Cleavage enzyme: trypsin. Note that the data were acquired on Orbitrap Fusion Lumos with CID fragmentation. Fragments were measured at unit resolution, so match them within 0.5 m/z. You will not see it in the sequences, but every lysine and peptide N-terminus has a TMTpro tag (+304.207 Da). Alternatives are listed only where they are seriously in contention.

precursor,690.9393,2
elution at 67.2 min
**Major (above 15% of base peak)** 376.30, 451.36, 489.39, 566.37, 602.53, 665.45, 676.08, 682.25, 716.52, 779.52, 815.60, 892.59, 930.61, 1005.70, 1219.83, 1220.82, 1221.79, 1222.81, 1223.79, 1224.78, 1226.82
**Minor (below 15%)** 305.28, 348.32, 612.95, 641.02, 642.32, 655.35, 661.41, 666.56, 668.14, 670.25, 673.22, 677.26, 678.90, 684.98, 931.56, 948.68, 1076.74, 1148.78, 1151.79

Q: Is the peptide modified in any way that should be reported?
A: None.

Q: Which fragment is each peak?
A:
451.36: y1
566.37: y2
665.45: y3
779.52: y4
892.59: y5
1005.70: y6
376.30: b1
489.39: b2
602.53: b3
716.52: b4
815.60: b5
930.61: b6
348.32: a1
682.25: prec-H2O++
666.56: y3 13C
931.56: b6 13C

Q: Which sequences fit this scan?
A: ALLNVDK
Posterior probability: 0.99

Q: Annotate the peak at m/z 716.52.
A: You are looking at b4 at m/z 716.52, which corresponds to the first 4 residues (ALLN), charge 1+.

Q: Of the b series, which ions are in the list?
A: b1, b2, b3, b4, b5 and b6.

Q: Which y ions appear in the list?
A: y1, y2, y3, y4, y5 and y6.

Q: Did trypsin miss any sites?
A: There are none.